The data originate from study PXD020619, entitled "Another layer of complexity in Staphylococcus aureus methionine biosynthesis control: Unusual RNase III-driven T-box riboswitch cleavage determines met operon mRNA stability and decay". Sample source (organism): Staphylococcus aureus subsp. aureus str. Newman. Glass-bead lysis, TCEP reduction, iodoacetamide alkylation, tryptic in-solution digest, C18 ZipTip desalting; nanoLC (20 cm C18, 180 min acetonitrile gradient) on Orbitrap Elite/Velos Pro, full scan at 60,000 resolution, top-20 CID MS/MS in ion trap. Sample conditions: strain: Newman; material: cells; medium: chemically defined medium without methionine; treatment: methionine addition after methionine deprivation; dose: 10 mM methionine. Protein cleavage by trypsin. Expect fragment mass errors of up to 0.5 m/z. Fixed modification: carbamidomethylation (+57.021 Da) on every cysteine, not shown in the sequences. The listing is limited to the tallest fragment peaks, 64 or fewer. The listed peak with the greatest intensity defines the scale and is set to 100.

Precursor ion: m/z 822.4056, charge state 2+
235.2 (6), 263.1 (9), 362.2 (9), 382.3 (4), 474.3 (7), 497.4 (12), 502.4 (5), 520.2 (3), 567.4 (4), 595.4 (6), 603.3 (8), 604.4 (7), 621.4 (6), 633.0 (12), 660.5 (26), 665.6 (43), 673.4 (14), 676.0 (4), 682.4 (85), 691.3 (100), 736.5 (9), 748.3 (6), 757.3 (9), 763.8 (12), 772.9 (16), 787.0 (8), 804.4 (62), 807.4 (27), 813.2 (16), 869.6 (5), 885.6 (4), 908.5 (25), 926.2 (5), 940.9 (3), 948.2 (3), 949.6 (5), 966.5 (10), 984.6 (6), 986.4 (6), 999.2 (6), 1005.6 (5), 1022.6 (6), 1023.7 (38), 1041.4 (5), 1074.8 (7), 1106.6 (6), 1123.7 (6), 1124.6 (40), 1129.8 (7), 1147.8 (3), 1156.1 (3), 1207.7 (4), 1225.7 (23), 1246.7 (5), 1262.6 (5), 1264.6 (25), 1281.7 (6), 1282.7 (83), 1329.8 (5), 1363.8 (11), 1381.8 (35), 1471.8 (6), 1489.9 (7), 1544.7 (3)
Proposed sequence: VYVGTTDTFYDNIK[+8.0142]
Probability: 99%
Formula: C69[13C]6H110N14[15N]2O25
Cleavages seen: 12 of 13
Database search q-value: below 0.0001
Protein: Glycerol-3-phosphate dehydrogenase (glpD, A0A0H3K8B9)
Location: 306-319
Protein's organism: Staphylococcus aureus
Order not shown by the fragments: N12-I13
Identified fragments: {"y3": 382.3, "y4": 497.4, "y5": 660.5, "y6": 807.4, "y7": 908.5, "y8": 1023.7, "y9": 1124.6, "y10": 1225.7, "y11": 1282.7, "y12": 1381.8, "y12^2": 691.3, "y13": 1544.7, "y13^2": 772.9, "b2": 263.1, "b3": 362.2, "b6": 621.4, "b7": 736.5, "b9": 984.6, "b11": 1262.6, "b13": 1489.9, "y8-H2O": 1005.6, "y9-H2O": 1106.6, "y10-H2O": 1207.7, "y11-H2O": 1264.6, "y11-H2O^2": 633.0, "y12-H2O": 1363.8, "y12-H2O^2": 682.4, "b5-H2O": 502.4, "b6-H2O": 603.3, "b9-H2O": 966.5, "b10-H2O": 1129.8, "b13-H2O": 1471.8, "a2": 235.2}